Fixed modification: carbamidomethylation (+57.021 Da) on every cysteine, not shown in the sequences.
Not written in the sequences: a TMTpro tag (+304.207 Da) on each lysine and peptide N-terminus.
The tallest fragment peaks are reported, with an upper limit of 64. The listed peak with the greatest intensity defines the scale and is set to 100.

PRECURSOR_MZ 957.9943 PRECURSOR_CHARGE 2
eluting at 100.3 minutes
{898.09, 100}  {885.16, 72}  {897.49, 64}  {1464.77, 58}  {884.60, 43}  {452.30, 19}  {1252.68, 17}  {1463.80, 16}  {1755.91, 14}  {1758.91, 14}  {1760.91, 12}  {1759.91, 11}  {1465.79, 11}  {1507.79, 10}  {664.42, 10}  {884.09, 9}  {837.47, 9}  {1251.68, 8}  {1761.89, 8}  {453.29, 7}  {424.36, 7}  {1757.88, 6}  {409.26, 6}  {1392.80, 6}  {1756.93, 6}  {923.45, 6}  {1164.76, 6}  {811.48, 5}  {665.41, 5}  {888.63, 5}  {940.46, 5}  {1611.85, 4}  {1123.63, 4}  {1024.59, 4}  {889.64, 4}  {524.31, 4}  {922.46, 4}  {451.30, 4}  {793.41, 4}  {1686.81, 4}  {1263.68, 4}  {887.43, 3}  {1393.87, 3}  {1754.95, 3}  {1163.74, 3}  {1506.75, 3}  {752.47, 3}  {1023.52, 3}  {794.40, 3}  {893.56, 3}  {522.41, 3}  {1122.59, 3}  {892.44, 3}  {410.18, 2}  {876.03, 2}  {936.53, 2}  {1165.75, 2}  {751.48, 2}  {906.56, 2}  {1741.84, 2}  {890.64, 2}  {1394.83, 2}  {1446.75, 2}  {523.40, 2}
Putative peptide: FPDEVTGLVEDFSR (prob. 90%)
Modified residues: only the fixed ones
Error: +2.3 ppm
Bonds covered: 8 of 13
Source protein: Serine phosphatase RsbU, regulator of sigma subunit (KY5_2674c, A0A291Q7V0)
Location: 348-361
Species: Streptomyces formicae
Residues the ladder does not order: P2-D3, G7-L8, V9-E10, F12-R14
Peaks accounted for: 452.30 b1, 1463.80 y13, 664.42 b3, 1251.68 y11, 453.29 b1 isotope, 424.36 a1, 409.26 y3, 665.41 b3 isotope, 524.31 y4, 922.46 y8, 793.41 b4, 1163.74 b8, 1506.75 b11, 752.47 y6, 1023.52 y9, 1122.59 y10, 892.44 b5, 410.18 y3 isotope, 1446.75 y13-NH3

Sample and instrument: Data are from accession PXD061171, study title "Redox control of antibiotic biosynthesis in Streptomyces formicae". Species of origin: Streptomyces formicae. The proteins had been digested by trypsin. These are CID spectra acquired on Orbitrap Eclipse. Fragment m/z values are accurate only to about 0.5.